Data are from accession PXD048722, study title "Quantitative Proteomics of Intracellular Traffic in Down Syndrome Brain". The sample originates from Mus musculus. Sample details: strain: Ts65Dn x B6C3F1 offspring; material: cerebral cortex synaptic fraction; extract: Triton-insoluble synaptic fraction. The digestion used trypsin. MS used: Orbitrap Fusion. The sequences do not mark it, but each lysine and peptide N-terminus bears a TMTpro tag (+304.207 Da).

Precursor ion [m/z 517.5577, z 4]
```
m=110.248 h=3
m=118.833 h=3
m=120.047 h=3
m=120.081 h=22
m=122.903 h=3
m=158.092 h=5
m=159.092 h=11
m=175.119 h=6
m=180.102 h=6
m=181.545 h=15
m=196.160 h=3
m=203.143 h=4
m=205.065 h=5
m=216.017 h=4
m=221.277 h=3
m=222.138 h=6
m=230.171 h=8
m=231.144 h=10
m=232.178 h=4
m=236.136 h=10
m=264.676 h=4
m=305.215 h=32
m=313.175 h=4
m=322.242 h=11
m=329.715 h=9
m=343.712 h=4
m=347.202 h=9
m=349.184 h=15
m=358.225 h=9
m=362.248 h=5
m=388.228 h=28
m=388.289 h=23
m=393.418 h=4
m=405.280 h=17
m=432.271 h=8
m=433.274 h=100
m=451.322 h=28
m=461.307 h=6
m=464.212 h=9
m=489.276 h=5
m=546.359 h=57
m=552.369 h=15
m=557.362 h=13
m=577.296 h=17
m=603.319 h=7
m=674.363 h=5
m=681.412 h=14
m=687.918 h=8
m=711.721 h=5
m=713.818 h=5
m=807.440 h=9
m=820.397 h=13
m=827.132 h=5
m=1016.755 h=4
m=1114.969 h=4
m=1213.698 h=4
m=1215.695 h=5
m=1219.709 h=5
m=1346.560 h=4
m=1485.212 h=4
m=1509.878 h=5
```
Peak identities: y1 +K = 451.32, y2 +T = 552.37, y3 +E = 681.41, y4++ +K = 557.36, y7++ +GGF = 687.92, b1 +Q = 433.27, b2 +I = 546.36, b5 +M(ox)GG = 807.44, a1 = 405.28, internal M(ox)G = 205.07, immonium F = 120.08, whole tag = 305.22
Proposed peptide: QIM(ox)GGFKETK
Confidence: 0.99
Elemental formula: C74[13C]21H158N16[15N]6O25S
Calculated monoisotopic mass: 2066.2016 Da
Precursor error: +0.1 ppm
Backbone bonds with an ion: 8 of 9
Observed mass: 2066.202 Da
Residues whose order the peaks leave open: none